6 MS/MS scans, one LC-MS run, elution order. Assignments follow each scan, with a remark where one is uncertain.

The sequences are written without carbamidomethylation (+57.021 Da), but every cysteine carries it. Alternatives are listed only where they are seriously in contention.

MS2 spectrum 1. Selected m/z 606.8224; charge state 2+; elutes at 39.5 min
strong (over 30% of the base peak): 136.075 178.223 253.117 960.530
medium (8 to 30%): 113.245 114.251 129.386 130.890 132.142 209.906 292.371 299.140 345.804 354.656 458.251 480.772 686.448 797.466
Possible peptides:
#1 K[+114.0429]KANLQYYA (0.60)
#2 KK[+114.0429]ANLQYYA (0.30)
Positional isomers that this scan does not fully resolve.
Measured neutral mass: 1211.630 Da
Fragment assignments, assuming the first: imm(Y) = 136.08; y2 = 253.12; b7^2 = 480.77; b6 = 797.47; b7 = 960.53

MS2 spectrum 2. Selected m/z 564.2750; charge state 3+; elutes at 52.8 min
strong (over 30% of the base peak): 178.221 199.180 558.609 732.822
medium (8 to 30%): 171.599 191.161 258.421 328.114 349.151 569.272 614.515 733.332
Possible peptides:
#1 LLPDDPYEK[+114.0429]ACQK (0.40)
#2 LLPDDPYEKACQK[+114.0429] (0.20)
Positional isomers that this scan does not fully resolve.
Measured neutral mass: 1689.803 Da
Fragment assignments, assuming the first: a2 = 199.18; int PDD = 328.11; parent-17^3 = 558.61; y8^2 = 569.27; y11^2 = 732.82

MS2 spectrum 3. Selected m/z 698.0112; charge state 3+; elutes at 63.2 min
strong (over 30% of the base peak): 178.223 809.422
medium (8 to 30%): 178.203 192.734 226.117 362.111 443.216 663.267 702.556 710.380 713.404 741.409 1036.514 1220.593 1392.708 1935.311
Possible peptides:
#1 SNCIPQATALSK[+114.0429]LCAESK (0.45)
#2 SNCIPQATALSKLCAESK[+114.0429] (0.15)
Positional isomers that this scan does not fully resolve.
Measured neutral mass: 2091.012 Da
Fragment assignments, assuming the first: b3 = 362.11; y14^2 = 809.42; y8 = 1036.51; y12 = 1392.71

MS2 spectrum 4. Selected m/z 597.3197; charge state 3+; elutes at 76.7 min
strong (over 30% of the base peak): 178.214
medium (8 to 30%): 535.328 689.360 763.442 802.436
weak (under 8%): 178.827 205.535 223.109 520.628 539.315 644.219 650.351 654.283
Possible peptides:
#1 HCNK[+114.0429]LFLIDFGLAK (0.90)
Measured neutral mass: 1788.937 Da
Fragment assignments: y5 = 535.33; y6 = 650.35; b4 = 654.28; y7 = 763.44

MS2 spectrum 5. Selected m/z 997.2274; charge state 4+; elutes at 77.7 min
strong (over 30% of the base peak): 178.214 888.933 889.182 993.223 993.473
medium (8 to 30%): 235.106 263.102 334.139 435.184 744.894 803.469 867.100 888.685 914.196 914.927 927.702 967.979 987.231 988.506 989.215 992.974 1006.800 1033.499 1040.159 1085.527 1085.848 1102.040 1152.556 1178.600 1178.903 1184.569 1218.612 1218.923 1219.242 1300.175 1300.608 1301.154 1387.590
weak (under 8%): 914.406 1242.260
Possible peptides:
#1 DFATPSLHTSDQSPGK[+114.0429]HMVTMDGVREEDLAPFSLR (0.90)
Measured neutral mass: 3984.880 Da
Fragment assignments: a2 = 235.11; b2 = 263.10; b3 = 334.14; b4 = 435.18; y13^2 = 744.89; y7 = 803.47; y22^3 = 867.10; y17^2 = 967.98; parent-17^4 = 992.97; parent-17^4 13C = 993.22; parent-17^4 13C2 = 993.47; y18^2 = 1033.50; y28^3 = 1085.53; y19^2 = 1102.04; y31^3 = 1184.57; b13 = 1387.59

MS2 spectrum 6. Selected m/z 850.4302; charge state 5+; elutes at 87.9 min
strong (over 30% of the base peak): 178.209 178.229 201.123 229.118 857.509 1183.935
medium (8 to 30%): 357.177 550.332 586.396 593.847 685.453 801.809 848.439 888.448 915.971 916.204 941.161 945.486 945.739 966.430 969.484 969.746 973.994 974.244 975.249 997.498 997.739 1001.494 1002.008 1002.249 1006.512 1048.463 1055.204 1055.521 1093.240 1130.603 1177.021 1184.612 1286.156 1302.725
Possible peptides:
#1 DIQNTQCLLNVEHLSAGCPHVTLQFADSK[+114.0429]GDVGLGLVK (0.60)
Measured neutral mass: 4247.115 Da
Fragment assignments: a2 = 201.12; b2 = 229.12; b3 = 357.18; y10^2 = 550.33; y6 = 586.40; y11^2 = 593.85; y7 = 685.45; y9 = 857.51

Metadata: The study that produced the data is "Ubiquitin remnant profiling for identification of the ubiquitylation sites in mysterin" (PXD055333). Species sampled: Homo sapiens. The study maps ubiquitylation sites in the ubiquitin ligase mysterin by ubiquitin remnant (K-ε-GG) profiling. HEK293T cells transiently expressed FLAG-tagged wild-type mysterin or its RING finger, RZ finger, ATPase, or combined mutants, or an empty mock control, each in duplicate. Sample details: strain: HEK293T; material: cells; genotype: mysterin RING finger and RZ finger mutant (H4014N/H4509A) overexpression; extract: K-ε-GG ubiquitin remnant peptide enrichment. Proteins were proteolysed with trypsin. These are HCD spectra acquired on Orbitrap Fusion Lumos.